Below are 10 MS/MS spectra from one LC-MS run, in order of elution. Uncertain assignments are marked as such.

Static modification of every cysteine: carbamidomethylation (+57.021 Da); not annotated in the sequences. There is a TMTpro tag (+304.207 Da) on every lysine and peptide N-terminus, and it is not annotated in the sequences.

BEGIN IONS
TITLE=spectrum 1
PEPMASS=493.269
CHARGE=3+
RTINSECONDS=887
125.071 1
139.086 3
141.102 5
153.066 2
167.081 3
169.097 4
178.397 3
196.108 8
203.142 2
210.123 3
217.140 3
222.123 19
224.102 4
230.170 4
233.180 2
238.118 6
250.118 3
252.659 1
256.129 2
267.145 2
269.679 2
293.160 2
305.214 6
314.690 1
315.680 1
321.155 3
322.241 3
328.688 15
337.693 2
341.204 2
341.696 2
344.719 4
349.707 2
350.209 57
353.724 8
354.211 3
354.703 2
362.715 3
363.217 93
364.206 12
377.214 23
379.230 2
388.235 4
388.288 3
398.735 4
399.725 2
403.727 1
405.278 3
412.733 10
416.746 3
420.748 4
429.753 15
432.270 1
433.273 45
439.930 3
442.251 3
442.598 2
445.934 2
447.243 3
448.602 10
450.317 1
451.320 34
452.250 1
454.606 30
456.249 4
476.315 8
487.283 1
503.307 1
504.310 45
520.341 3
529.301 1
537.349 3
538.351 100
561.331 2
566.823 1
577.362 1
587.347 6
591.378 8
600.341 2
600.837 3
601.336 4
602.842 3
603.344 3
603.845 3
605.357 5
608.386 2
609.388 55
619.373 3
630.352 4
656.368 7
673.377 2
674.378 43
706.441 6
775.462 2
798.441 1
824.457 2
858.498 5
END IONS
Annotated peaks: y1 = 451.320 | y2 = 538.351 | y2++ = 269.679 | y3 = 609.388 | y4 = 706.441 | y4++ = 353.724 | b1 = 433.273 | b2 = 504.310 | b3 = 605.357 | y2-H2O = 520.341 | y3-H2O = 591.378 | y4-H2O++ = 344.719 | y5-H3PO4 = 775.462 | y5-H3PO4++ = 388.235 | b2-NH3 = 487.283 | b3-H2O = 587.347 | b4-H3PO4 = 674.378 | a1 = 405.278 | a2 = 476.315 | a3 = 577.362 | int(PA-CO) = 141.102 | int(PA) = 169.097 | int(PAS-H2O) = 238.118 | int(PAS) = 256.129 | cleaved tag = 305.214
Proposed sequence: QATS[+79.9663]PASK
Confidence: 99%
Explained intensity: 48%; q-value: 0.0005; From protein: Nucleolar transcription factor 1 (UBTF, P17480); Protein's organism: Homo sapiens; Precursor neutral mass: 1476.785 Da

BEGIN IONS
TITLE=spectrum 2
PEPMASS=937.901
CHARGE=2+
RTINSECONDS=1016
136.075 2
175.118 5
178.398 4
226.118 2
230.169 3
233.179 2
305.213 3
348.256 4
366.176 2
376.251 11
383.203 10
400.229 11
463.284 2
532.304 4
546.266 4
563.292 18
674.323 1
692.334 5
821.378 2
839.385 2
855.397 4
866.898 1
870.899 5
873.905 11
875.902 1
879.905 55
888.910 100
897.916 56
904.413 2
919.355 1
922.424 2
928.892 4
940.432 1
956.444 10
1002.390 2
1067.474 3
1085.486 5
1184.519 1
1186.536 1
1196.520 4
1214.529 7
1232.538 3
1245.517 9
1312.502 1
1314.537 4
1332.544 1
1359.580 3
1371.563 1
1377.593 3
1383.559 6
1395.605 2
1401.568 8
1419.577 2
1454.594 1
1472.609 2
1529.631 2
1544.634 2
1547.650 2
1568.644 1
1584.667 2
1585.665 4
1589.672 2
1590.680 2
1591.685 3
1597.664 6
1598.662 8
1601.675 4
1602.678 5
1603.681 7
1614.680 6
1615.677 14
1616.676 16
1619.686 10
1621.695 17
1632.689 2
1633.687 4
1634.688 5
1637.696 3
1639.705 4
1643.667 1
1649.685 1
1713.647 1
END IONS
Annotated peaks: y1 = 175.118 | y3 = 400.229 | y4 = 563.292 | y5 = 692.334 | y6 = 855.397 | y7 = 956.444 | y8 = 1085.486 | y9 = 1245.517 | b1 = 376.251 | b2 = 463.284 | b5 = 919.355 | b8 = 1312.502 | y3-NH3 = 383.203 | y4-NH3 = 546.266 | y5-H2O = 674.323 | y8-H2O = 1067.474 | y10-H3PO4 = 1314.537 | y11-H3PO4 = 1401.568 | b3-H3PO4 = 532.304 | b5-H3PO4 = 821.378 | b6-H3PO4 = 922.424 | b6-H2O = 1002.390 | b8-H3PO4 = 1214.529 | b9-H3PO4 = 1377.593 | a1 = 348.256 | precursor-H3PO4++ = 888.910 | precursor-H2O++ = 928.892 | int(PQ) = 226.118 | imm. Y = 136.075 | cleaved tag = 305.213
Proposed sequence: ASS[+79.9663]CETYEYPQR
Confidence: 95%
Explained intensity: 44%; From protein: GRB2-associated-binding protein 2 (GAB2, Q9UQC2); Protein's organism: Homo sapiens; Precursor neutral mass: 1873.787 Da

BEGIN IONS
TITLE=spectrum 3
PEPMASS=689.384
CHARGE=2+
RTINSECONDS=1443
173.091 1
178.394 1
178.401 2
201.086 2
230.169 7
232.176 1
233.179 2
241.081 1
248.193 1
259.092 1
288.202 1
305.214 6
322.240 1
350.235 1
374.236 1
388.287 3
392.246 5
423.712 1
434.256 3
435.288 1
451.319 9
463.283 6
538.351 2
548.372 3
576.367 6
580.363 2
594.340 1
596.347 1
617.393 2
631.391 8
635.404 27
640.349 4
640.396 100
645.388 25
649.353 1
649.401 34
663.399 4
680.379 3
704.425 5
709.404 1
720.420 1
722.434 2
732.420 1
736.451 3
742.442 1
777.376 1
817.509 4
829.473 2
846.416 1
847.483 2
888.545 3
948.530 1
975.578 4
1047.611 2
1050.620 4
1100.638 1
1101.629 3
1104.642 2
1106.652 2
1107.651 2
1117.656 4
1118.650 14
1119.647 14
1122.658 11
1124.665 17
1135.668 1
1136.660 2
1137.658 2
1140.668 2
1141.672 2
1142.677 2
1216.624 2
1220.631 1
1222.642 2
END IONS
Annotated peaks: y1 = 451.319 | y2 = 538.351 | y3 = 635.404 | b1 = 392.246 | b2 = 463.283 | b3 = 576.367 | y3-H2O = 617.393 | y4-H3PO4 = 704.425 | y5-H3PO4 = 817.509 | y6-H3PO4 = 888.545 | b4-H3PO4 = 645.388 | b5-H3PO4 = 742.442 | b6-H3PO4 = 829.473 | a2 = 435.288 | a3 = 548.372 | precursor-H3PO4++ = 640.396 | precursor-H2O++ = 680.379 | cleaved tag = 305.214
Proposed sequence: SALS[+79.9663]PSK
Confidence: 98%
Explained intensity: 52%; Precursor neutral mass: 1376.753 Da

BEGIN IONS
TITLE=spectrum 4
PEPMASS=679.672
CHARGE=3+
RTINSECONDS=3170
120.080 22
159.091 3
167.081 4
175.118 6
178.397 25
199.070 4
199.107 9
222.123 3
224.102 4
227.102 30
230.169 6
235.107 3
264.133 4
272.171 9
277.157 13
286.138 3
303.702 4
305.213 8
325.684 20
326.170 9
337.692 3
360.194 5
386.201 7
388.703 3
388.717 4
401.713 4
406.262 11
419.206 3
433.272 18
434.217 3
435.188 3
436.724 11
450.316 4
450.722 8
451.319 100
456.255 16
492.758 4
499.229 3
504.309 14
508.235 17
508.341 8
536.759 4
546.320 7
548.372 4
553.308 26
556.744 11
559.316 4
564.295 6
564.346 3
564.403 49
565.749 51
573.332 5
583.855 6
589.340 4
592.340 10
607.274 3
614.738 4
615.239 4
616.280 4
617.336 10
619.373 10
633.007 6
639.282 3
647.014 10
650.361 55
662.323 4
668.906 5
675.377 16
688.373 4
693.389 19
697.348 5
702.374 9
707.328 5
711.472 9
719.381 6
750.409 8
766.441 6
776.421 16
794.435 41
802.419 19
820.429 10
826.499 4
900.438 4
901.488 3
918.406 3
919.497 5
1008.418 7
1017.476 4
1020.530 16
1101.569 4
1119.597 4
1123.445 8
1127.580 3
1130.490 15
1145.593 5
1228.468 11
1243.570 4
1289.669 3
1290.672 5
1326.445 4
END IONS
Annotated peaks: y1 = 175.118 | y2 = 272.171 | y4 = 456.255 | y5 = 553.308 | y5++ = 277.157 | y6 = 650.361 | y6++ = 325.684 | y8 = 918.406 | y9 = 1017.476 | y11 = 1243.570 | b1 = 406.262 | b2 = 592.340 | b3 = 693.389 | b4 = 794.435 | b6 = 1020.530 | b7 = 1119.597 | y7-H3PO4 = 719.381 | y7-H3PO4++ = 360.194 | y8-H3PO4 = 820.429 | y9-H3PO4 = 919.497 | y11-H3PO4 = 1145.593 | b3-H2O = 675.377 | b4-H2O = 776.421 | b9-H3PO4 = 1289.669 | a2 = 564.346 | a4 = 766.441 | precursor-H3PO4+++ = 647.014 | int(PEV) = 326.170 | imm. W = 159.091 | cleaved tag = 305.213 | b9-H3PO4 M+1 = 1290.672
Proposed sequence: TWTTPEVTS[+79.9663]PPPSPR
Confidence: 98%
Explained intensity: 36%; From protein: Rab9 effector protein with kelch motifs (RABEPK, Q7Z6M1); Protein's organism: Homo sapiens; Precursor neutral mass: 2035.994 Da

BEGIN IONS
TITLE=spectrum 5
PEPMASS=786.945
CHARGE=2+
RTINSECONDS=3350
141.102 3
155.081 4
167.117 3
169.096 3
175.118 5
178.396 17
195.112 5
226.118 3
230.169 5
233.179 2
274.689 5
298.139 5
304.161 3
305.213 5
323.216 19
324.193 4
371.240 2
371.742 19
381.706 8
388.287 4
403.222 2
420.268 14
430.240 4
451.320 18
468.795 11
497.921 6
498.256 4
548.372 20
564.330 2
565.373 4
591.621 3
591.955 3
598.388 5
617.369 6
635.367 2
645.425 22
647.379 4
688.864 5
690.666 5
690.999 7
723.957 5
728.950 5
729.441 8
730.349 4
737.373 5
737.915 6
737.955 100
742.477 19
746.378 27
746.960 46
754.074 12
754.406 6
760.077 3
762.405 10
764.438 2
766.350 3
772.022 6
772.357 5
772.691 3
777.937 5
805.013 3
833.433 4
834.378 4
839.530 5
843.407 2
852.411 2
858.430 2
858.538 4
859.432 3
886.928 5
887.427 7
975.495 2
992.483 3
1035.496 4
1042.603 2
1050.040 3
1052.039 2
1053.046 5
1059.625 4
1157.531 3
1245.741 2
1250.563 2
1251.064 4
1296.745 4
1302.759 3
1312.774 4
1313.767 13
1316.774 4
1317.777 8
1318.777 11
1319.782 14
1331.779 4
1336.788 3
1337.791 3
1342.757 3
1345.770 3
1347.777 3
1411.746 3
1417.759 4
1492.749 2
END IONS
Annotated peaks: y1 = 451.320 | y2 = 598.388 | y4 = 858.538 | b5 = 975.495 | b3-H3PO4 = 617.369 | b4-H3PO4 = 764.438 | precursor-H3PO4++ = 737.955 | precursor-H2O++ = 777.937 | cleaved tag = 305.213
Proposed sequence: SRS[+79.9663]FIFK
Confidence: 55%
Runners-up: S[+79.9663]RSFIFK (prob. 40%)
From protein: Dual adapter for phosphotyrosine and 3-phosphotyrosine and 3-phosphoinositide (DAPP1, Q9UN19); Protein's organism: Homo sapiens; Precursor neutral mass: 1571.875 Da

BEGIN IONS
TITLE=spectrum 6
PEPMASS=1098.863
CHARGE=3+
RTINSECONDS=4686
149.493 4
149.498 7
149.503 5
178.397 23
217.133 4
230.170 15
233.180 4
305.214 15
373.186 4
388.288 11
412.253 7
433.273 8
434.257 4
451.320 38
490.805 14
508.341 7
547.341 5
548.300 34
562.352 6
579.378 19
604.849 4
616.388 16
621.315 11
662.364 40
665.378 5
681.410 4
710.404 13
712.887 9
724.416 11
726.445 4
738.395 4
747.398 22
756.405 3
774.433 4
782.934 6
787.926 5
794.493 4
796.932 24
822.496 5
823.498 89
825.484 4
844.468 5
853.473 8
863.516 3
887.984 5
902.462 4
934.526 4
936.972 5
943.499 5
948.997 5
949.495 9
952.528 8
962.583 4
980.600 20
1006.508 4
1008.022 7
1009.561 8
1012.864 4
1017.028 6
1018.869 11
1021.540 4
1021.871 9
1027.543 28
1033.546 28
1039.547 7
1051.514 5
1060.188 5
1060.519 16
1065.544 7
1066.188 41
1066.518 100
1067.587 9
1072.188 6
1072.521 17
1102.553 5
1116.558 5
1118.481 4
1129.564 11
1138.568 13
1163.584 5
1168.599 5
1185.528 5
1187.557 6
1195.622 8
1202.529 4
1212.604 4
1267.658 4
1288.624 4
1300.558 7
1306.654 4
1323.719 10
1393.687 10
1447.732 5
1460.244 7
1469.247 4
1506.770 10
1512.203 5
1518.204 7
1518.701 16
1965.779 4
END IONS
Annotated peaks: y1 = 451.320 | y2 = 579.378 | y3 = 726.445 | y4 = 823.498 | y4++ = 412.253 | y6 = 1009.561 | y8 = 1195.622 | b1 = 433.273 | b2 = 548.300 | b3 = 980.600 | b3++ = 490.805 | b5++ = 604.849 | b6 = 1323.719 | b6++ = 662.364 | b7++ = 712.887 | b10++ = 902.462 | y2-NH3 = 562.352 | y5-H2O = 934.526 | y9-H2O = 1306.654 | y10-H3PO4 = 1393.687 | y11-H3PO4 = 1506.770 | b3-H2O = 962.583 | b8-H3PO4++ = 747.398 | b9-H3PO4++ = 796.932 | b10-H3PO4++ = 853.473 | b11-H3PO4++ = 936.972 | b16-H3PO4++ = 1187.557 | int(PFQ) = 373.186 | cleaved tag = 305.214
Proposed sequence: QDKPMDTS[+79.9663]VLS[+79.9663]EEGGEPFQK
Confidence: 95%
Explained intensity: 40%; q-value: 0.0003; From protein: TP53-binding protein 1 (TP53BP1, Q12888); Protein's organism: Homo sapiens; Precursor neutral mass: 3293.567 Da

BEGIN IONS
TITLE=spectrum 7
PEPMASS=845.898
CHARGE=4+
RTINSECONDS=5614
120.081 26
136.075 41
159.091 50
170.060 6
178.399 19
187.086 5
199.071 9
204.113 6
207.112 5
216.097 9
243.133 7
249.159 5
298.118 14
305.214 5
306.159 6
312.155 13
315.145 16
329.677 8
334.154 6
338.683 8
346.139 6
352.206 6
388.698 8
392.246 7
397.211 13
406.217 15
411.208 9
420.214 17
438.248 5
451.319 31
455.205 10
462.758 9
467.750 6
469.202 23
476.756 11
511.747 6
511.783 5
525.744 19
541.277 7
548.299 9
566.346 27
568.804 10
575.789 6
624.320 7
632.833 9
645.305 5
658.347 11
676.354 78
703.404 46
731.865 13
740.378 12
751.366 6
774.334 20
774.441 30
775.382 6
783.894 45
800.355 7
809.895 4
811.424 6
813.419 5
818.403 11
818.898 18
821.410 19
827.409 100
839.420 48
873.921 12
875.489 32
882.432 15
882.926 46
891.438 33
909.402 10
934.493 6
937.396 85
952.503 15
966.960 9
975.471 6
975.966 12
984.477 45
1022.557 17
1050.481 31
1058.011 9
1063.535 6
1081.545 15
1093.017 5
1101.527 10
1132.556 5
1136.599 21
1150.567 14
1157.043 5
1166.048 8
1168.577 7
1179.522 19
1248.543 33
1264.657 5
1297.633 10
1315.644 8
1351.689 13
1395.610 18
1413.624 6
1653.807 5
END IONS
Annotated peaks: y1 = 451.319 | y2 = 566.346 | y3 = 703.404 | y3++ = 352.206 | y4 = 774.441 | y5 = 875.489 | y5++ = 438.248 | y6 = 1022.557 | y6++ = 511.783 | y7 = 1136.599 | y7++ = 568.804 | y8 = 1264.657 | y8++ = 632.833 | y9 = 1351.689 | y9++ = 676.354 | y10++ = 740.378 | y11++ = 783.894 | y12 = 1653.807 | y12++ = 827.409 | y13++ = 891.438 | y14++ = 984.477 | y15++ = 1058.011 | y16++ = 1101.527 | y17++ = 1166.048 | b1 = 392.246 | b4 = 774.334 | b5 = 937.396 | b6 = 1050.481 | b7 = 1179.522 | b9 = 1413.624 | y8-NH3++ = 624.320 | y10-NH3++ = 731.865 | y11-NH3++ = 775.382 | y12-H2O++ = 818.403 | y12-NH3++ = 818.898 | y13-H2O++ = 882.432 | y13-NH3++ = 882.926 | y14-H2O++ = 975.471 | y14-NH3++ = 975.966 | y16-NH3++ = 1093.017 | y17-H2O++ = 1157.043 | b3-H3PO4 = 548.299 | b5-H3PO4 = 839.420 | b6-H3PO4 = 952.503 | b7-H3PO4 = 1081.545 | b8-H3PO4 = 1168.577 | b8-H2O = 1248.543 | b9-H3PO4 = 1315.644 | b9-H2O = 1395.610 | a5 = 909.402 | precursor-H3PO4++++ = 821.410 | int(SQ) = 216.097 | int(IE) = 243.133 | int(FW-CO) = 306.159 | int(WQ) = 315.145 | int(FW) = 334.154 | imm. F = 120.081 | imm. Y = 136.075 | imm. W = 159.091 | cleaved tag = 305.214
Proposed sequence: SS[+79.9663]SQYIESFWQSSQSQNFTAHDK
Confidence: 60%
Runners-up: SSS[+79.9663]QYIESFWQSSQSQNFTAHDK (prob. 35%)
From protein: Torsin-1A-interacting protein 1 (TOR1AIP1, Q5JTV8); Protein's organism: Homo sapiens; Precursor neutral mass: 3379.563 Da

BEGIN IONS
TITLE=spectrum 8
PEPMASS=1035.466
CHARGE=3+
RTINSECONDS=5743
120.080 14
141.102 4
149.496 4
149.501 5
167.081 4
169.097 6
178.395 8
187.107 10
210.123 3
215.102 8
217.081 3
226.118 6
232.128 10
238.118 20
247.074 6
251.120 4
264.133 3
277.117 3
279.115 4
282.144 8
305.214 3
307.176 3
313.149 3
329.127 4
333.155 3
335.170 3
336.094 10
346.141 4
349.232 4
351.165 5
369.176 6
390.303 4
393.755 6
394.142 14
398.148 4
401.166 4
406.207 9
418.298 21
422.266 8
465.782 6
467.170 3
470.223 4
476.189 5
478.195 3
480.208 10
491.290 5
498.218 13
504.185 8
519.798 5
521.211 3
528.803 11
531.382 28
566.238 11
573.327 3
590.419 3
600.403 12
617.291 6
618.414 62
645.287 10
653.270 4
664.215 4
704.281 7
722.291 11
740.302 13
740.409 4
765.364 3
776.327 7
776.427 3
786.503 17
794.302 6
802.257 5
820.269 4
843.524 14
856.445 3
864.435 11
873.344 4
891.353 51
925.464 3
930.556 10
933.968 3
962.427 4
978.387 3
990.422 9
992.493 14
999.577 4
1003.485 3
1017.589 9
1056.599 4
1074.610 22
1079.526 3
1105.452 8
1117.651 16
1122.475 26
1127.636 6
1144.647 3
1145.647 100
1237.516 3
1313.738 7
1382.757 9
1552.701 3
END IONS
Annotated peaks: y2 = 232.128 | y4 = 478.195 | y10 = 1122.475 | b1 = 418.298 | b2 = 531.382 | b3 = 618.414 | b5 = 786.503 | b6 = 843.524 | b7 = 930.556 | b8 = 1017.589 | b9 = 1074.610 | b10 = 1145.647 | b12 = 1313.738 | y2-NH3 = 215.102 | y10-NH3 = 1105.452 | b3-H2O = 600.403 | b8-H2O = 999.577 | b9-H2O = 1056.599 | b10-H2O = 1127.636 | b13-H3PO4 = 1382.757 | a1 = 390.303 | a3 = 590.419 | a10 = 1117.651 | precursor++ = 1552.701 | int(PA-CO) = 141.102 | int(PA) = 169.097 | int(SE) = 217.081 | int(PAG) = 226.118 | int(MD) = 247.074 | int(FM-CO) = 251.120 | int(SPP-H2O) = 264.133 | int(EF) = 277.117 | int(FM) = 279.115 | int(SPP) = 282.144 | int(SPAG) = 313.149 | int(PAC) = 329.127 | int(PAS[+79.9663]) = 336.094 | int(MDV) = 346.141 | int(SSPP) = 369.176 | int(FMD) = 394.142 | int(PSSE) = 401.166 | int(PPSSE) = 498.218 | int(PAS[+79.9663]PA) = 504.185 | int(PPSSEF) = 645.287 | int(PAS[+79.9663]PAC) = 664.215 | imm. F = 120.080 | cleaved tag = 305.214
Proposed sequence: LLSPAGSSGAPAS[+79.9663]PACSSPPSSEFMDVN
Confidence: 75%
Runners-up: LLSPAGSSGAPASPACSS[+79.9663]PPSSEFMDVN (prob. 20%)
From protein: Ubiquitin carboxyl-terminal hydrolase 11 (USP11, P51784); Protein's organism: Homo sapiens; Precursor neutral mass: 3103.376 Da

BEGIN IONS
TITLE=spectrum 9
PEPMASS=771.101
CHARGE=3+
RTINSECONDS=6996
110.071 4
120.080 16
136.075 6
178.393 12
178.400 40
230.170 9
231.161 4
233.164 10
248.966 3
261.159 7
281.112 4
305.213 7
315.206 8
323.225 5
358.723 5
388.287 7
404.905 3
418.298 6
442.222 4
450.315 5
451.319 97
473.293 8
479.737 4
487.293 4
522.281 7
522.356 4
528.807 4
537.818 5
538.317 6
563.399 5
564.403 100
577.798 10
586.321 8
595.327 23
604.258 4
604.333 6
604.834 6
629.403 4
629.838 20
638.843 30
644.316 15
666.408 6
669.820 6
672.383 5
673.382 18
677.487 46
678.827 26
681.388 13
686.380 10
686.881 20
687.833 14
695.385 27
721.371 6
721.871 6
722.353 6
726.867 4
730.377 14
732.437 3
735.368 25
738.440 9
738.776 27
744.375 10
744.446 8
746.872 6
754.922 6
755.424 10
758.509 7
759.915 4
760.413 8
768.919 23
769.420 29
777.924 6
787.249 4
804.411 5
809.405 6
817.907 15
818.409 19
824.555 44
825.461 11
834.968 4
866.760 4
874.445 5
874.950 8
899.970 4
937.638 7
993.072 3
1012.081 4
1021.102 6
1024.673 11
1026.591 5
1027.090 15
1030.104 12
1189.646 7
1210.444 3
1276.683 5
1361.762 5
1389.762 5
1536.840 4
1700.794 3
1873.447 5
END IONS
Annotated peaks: y1 = 451.319 | y2 = 564.403 | y3 = 677.487 | y4 = 824.555 | y5 = 937.638 | y6 = 1024.673 | b1++ = 231.161 | b6++ = 479.737 | b9++ = 644.316 | b10++ = 687.833 | b11++ = 744.375 | b12++ = 817.907 | b13++ = 874.445 | b3-H3PO4 = 629.403 | b3-H3PO4++ = 315.206 | b4-H3PO4++ = 358.723 | b5-H2O++ = 442.222 | b7-H3PO4++ = 487.293 | b8-H3PO4++ = 537.818 | b8-H2O++ = 577.798 | b9-H3PO4 = 1189.646 | b9-H3PO4++ = 595.327 | b10-H3PO4 = 1276.683 | b10-H3PO4++ = 638.843 | b10-H2O++ = 678.827 | b11-H3PO4 = 1389.762 | b11-H3PO4++ = 695.385 | b11-H2O++ = 735.368 | b12-H3PO4 = 1536.840 | b12-H3PO4++ = 768.919 | b13-H3PO4++ = 825.461 | precursor-H3PO4+++ = 738.440 | int(LF-CO) = 233.164 | int(LF) = 261.159 | imm. F = 120.080 | cleaved tag = 305.213 | b8-H3PO4++ M+1 = 538.317 | b12-H3PO4++ M+1 = 769.420 | b12++ M+1 = 818.409 | b13++ M+1 = 874.950
Proposed sequence: RVS[+79.9663]SSGLTDSLFILK
Confidence: 90%
Runners-up: RVSS[+79.9663]SGLTDSLFILK (prob. 10%)
Explained intensity: 61%; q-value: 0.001; From protein: DENN domain-containing protein 1B (DENND1B, Q6P3S1); Protein's organism: Homo sapiens; Precursor neutral mass: 2310.281 Da

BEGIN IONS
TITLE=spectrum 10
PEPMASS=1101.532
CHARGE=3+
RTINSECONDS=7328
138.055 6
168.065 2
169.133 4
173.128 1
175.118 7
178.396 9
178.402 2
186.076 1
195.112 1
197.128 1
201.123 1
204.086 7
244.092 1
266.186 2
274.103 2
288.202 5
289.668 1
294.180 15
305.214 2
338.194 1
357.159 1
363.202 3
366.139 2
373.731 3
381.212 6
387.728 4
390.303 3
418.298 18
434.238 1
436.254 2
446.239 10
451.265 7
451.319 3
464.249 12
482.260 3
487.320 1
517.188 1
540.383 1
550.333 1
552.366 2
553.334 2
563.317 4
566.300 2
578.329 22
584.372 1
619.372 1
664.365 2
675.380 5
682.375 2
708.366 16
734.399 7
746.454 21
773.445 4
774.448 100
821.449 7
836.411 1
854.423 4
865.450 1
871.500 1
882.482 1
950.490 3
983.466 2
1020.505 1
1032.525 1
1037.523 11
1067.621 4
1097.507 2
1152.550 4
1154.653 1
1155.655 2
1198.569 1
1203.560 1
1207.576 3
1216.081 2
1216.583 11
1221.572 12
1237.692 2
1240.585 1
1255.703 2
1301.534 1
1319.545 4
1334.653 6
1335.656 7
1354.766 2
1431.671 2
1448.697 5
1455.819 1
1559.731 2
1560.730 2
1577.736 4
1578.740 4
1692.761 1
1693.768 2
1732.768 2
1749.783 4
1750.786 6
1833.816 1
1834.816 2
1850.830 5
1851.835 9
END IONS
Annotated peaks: y1 = 175.118 | y2 = 288.202 | y3 = 451.265 | y5 = 708.366 | y6 = 821.449 | y7 = 950.490 | y8 = 1037.523 | y9 = 1152.550 | y10 = 1319.545 | b1 = 418.298 | b2 = 578.329 | b3 = 675.380 | b4 = 774.448 | b5 = 871.500 | b7 = 1067.621 | b8 = 1154.653 | b9 = 1255.703 | b10 = 1354.766 | b11 = 1455.819 | y3-NH3 = 434.238 | y8-NH3 = 1020.505 | y10-H3PO4 = 1221.572 | y10-H2O = 1301.534 | y11-H3PO4 = 1334.653 | y12-H3PO4 = 1448.697 | y13-H3PO4 = 1577.736 | y14-H3PO4 = 1692.761 | y15-H3PO4 = 1749.783 | y16-H3PO4 = 1850.830 | y22-H3PO4++ = 1216.081 | b9-H2O = 1237.692 | a1 = 390.303 | a2 = 550.333 | a4 = 746.454 | int(PV-CO) = 169.133 | int(TV-CO) = 173.128 | int(PP) = 195.112 | int(PV) = 197.128 | int(TV) = 201.123 | int(EN) = 244.092 | int(TGD) = 274.103 | int(PVP) = 294.180 | int(CPV) = 357.159 | int(PPVS) = 381.212 | int(PPVST) = 482.260 | cleaved tag = 305.214 | b8 M+1 = 1155.655 | y11-H3PO4 M+1 = 1335.656 | y13-H3PO4 M+1 = 1578.740 | y14-H3PO4 M+1 = 1693.768 | y15-H3PO4 M+1 = 1750.786 | y16-H3PO4 M+1 = 1851.835
Proposed sequence: ICPVPPVSTVTGDENIS[+79.9663]DSEIEQYLR
Confidence: 99%
Explained intensity: 71%; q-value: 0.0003; From protein: Transcription factor IIIB 50 kDa subunit (BRF2, Q9HAW0); Protein's organism: Homo sapiens; Precursor neutral mass: 3301.574 Da

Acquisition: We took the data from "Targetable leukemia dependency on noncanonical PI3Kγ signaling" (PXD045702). This sample is of Homo sapiens origin. The study examines the dependency of acute leukemia cells on noncanonical PI3Kγ signaling, including PAK1 as a substrate, and the effects of the PI3Kγ inhibitor eganelisib. These runs are two injections of one TMTpro-18plex multiplexed phosphopeptide-enriched sample, so the conditions are mixed within each run. Urea lysis, reduction/alkylation, LysC/trypsin digestion, TMTpro-18plex labelling, Fe-NTA phosphopeptide enrichment (mini-phos), StageTip desalting; nanoLC on Accucore C18 column, Orbitrap Fusion Lumos with FAIMSpro, high-resolution MS2. Conditions of this sample: extract: phosphopeptide enrichment (Fe-NTA). The proteins were cleaved with trypsin. Spectra were recorded on Orbitrap Fusion Lumos using HCD fragmentation.